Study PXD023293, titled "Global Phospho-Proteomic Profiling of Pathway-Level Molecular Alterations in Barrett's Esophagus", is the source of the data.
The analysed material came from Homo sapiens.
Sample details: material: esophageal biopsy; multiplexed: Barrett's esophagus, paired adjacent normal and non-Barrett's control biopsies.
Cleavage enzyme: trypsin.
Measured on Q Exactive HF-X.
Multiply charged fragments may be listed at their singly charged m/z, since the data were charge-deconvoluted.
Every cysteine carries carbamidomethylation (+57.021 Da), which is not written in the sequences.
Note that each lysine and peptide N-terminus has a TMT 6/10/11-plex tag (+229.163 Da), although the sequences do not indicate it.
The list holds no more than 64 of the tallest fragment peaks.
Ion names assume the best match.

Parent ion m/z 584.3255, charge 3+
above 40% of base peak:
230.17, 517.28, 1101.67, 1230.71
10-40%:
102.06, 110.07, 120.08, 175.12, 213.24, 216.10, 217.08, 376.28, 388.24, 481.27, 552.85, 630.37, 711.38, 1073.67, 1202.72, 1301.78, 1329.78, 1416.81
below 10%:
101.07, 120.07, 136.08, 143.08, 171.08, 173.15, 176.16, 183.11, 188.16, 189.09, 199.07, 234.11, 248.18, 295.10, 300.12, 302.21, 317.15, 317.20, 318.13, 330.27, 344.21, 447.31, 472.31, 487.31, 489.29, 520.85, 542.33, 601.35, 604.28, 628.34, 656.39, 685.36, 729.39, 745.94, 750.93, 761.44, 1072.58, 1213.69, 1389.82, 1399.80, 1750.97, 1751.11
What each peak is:
y(1) +T 120.07
y(2) +N 234.11
b(1) +S 317.20
b(2) +A 388.24
b(3) +E 517.28
b(4) +L 630.37
b(6) +NK 1101.67
b(7) +E 1230.71
b(8) +V 1329.78
b(9) +S 1416.81
y(1)-H2O 102.06
y(2)-H2O 216.10
y(2)-NH3 217.08
y(3)-H2O 317.15
y(3)-NH3 318.13
b(6)-H2O(2+) 542.33
b(7)-NH3 1213.69
b(8)-H2O(2+) 656.39
a(3) 489.29
a(6) 1073.67
a(7) 1202.72
a(8) 1301.78
precursor 1750.97
internal ST-H2O 171.08
internal ST 189.09
internal NK 472.31
internal KE 487.31
internal NKE 601.35
intact tag 230.17
Candidate peptides:
#1 SAELNKEVSTNT	confident, 99%
Modifications: only the fixed ones | Explained intensity: 70% | Source protein: Keratin, type I cytoskeletal 13 (KRT13, P13646) | Location: 300-311 | Protein's organism: Homo sapiens | Measured neutral mass: 1749.955 Da | Residues whose order the peaks leave open: N5-K6